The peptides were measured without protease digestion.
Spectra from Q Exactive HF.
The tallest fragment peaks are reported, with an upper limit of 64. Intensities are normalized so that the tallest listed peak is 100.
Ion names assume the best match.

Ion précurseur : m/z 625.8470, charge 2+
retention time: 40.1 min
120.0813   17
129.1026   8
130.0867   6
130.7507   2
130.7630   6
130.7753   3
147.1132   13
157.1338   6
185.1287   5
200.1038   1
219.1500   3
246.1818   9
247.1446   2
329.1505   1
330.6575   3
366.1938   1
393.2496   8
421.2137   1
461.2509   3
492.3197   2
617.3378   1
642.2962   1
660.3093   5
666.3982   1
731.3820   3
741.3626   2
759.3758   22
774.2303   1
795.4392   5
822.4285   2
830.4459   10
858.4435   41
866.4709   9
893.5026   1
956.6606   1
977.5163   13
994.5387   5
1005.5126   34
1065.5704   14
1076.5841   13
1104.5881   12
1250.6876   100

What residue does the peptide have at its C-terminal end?
That is lysine (K).

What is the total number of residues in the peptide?
The peptide is 11 residues long.

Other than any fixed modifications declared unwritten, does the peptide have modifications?
No, nothing to report.

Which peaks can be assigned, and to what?
147.11 [y1 +K], 246.18 [y2 +V], 393.25 [y3 +F], 492.32 [y4 +V], 660.31 [b6], 330.66 [b6++], 759.38 [b7 +V], 858.44 [b8 +V], 1005.51 [b9 +F], 1104.59 [b10 +V], 129.10 [y1-H2O], 130.09 [y1-NH3], 642.30 [b6-H2O], 741.36 [b7-H2O], 421.21 [b8-NH3++], 731.38 [a7], 830.45 [a8], 977.52 [a9], 1076.58 [a10], 617.34 [precursor-NH3++], 1250.69 [precursor], 219.15 [internal-VF-CO], 247.14 [internal-VF], 120.08 [immonium F]

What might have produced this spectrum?
SRNSNTVVFVK, probability 0.99

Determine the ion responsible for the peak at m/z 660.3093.
What appears at m/z 660.3093 is b6, namely the first 6 residues (SRNSNT), charge 1+.